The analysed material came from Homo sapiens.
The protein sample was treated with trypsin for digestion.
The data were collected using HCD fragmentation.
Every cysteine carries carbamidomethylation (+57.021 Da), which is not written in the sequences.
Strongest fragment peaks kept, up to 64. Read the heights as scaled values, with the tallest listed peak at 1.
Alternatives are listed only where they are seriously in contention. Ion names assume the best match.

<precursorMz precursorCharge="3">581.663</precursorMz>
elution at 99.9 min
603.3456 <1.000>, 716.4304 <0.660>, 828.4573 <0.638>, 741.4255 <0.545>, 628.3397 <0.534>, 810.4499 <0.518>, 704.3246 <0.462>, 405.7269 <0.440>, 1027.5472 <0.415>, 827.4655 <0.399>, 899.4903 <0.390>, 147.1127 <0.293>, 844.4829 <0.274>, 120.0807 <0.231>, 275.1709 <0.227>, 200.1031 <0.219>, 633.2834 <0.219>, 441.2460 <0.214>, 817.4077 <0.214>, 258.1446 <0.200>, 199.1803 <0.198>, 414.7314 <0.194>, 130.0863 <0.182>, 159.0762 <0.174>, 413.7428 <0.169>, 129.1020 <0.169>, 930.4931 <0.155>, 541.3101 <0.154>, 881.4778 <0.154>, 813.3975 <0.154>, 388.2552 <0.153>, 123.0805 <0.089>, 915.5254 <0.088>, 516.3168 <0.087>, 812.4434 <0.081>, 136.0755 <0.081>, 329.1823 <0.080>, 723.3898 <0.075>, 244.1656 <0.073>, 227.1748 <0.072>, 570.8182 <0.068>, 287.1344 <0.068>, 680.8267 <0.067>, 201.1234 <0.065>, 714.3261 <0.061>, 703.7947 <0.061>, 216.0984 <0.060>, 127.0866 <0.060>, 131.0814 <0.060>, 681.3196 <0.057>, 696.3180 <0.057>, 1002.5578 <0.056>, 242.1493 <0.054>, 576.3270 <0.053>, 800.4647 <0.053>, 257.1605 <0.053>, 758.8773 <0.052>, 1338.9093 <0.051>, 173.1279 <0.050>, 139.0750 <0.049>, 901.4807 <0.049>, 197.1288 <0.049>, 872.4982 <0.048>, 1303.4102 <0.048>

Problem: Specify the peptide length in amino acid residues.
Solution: Residue count: 15.

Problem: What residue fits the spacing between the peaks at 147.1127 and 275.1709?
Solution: For a gap of 128.0582, the match is glutamine (Q), with residue mass 128.0586.

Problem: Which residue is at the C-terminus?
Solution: Lysine (K)

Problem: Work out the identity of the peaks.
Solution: y1 +K (147.11) | y2 +Q (275.17) | y3 +L (388.26) | y4 +Q (516.32) | y5 +S (603.35) | y6 +L (716.43) | y7 +Q (844.48) | y8 +A (915.53) | y9 +S (1002.56) | b4 (541.31) | b5 +S (628.34) | b6 +L (741.43) | b7 +S (828.46) | b7^2 (414.73) | b8 +A (899.49) | b9 +Q (1027.55) | b10^2 +L (570.82) | y1-NH3 (130.09) | y2-H2O (257.16) | y2-NH3 (258.14) | y7-NH3 (827.47) | y7-H2O^2 (413.74) | b7-H2O (810.45) | b7-H2O^2 (405.73) | b8-H2O (881.48) | b8-H2O^2 (441.25) | a1 (129.10) | a7 (800.46) | internal SA-CO (131.08) | internal SA (159.08) | internal SL-CO (173.13) | internal AQ (200.10) | internal SL (201.12) | internal SQ (216.10) | internal QL (242.15) | internal SAQ (287.13) | internal QLS (329.18)

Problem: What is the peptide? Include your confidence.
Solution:
#1 (+43.01)-IRIDSLSAQLSQLQK	99%